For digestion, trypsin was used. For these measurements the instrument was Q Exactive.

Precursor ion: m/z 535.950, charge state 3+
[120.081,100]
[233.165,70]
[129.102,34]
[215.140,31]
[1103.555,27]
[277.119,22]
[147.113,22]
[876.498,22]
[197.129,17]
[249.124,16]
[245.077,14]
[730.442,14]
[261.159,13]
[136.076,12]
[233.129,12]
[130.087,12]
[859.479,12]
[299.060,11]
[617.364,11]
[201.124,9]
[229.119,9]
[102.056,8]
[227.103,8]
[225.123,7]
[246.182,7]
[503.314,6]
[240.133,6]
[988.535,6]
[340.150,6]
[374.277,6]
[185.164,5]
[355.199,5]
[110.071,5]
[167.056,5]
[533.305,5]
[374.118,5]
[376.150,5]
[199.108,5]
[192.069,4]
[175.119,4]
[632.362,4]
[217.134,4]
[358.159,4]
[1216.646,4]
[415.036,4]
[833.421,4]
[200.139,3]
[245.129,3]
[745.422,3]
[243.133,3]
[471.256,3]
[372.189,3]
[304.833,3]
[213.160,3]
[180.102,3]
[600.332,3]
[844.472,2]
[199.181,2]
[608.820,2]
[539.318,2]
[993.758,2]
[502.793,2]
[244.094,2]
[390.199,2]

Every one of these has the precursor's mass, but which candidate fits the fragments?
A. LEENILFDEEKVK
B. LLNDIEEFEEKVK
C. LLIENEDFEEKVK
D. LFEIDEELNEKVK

D. The b and y ions that match come to 6 for A, 5 for B, 5 for C and 13 for D.

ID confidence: 0.99
Labelled peaks: 102.056 [immonium E] | 120.081 [immonium F] | 129.102 [y1-18] | 130.087 [y1-17] | 147.113 [y1] | 201.124 [internal ID-28] | 215.140 [internal EI-28] | 225.123 [internal EI-18] | 229.119 [internal ID] | 233.165 [a2] | 243.133 [internal EI] | 244.094 [internal NE] | 245.077 [internal DE] | 246.182 [y2] | 249.124 [internal FE-28] | 261.159 [b2] | 277.119 [internal FE] | 340.150 [internal EID-18] | 358.159 [internal EID] | 372.189 [b3-18] | 374.118 [internal DEE] | 374.277 [y3] | 390.199 [b3] | 471.256 [internal NEKV] | 503.314 [y4] | 600.332 [y5-17] | 608.820 [y10(2+)] | 617.364 [y5] | 730.442 [y6] | 859.479 [y7] | 988.535 [y8] | 1103.555 [y9] | 1216.646 [y10]